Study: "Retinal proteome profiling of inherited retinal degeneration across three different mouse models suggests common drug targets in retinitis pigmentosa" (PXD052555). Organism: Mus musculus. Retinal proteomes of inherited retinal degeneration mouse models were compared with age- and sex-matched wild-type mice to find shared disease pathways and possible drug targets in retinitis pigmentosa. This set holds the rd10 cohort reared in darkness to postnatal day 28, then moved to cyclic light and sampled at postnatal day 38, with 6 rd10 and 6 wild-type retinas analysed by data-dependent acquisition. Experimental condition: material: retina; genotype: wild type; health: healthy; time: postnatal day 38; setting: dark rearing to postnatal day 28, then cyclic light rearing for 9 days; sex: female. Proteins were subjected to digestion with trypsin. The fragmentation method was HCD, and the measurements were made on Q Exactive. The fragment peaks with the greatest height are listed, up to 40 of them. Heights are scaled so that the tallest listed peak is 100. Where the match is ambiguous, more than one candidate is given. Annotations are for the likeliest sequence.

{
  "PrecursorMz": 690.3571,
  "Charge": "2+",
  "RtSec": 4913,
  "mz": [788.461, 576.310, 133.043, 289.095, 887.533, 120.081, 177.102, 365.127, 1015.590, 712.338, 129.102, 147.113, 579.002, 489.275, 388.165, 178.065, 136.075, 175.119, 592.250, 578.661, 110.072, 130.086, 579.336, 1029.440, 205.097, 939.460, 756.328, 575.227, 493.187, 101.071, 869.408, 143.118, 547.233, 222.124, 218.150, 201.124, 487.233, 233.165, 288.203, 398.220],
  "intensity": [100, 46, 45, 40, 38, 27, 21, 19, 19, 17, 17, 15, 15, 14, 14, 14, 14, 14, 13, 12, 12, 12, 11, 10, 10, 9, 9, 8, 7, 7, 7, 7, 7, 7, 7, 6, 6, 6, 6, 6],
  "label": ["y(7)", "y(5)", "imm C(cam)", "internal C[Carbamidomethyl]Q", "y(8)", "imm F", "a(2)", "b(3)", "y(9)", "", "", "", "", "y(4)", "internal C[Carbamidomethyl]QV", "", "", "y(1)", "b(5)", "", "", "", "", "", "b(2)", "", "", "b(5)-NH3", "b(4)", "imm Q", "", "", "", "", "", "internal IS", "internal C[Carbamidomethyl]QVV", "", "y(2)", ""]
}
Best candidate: GFC[Carbamidomethyl]QVVISSNLR - 0.99
Formula: C59H98N18O18S
Share of listed intensity explained: 68%
Cleavages seen: 8 of 11
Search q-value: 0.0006
From protein: Solute carrier family 12 member 5 (Slc12a5, Q91V14)
Neutral mass: 1378.700 Da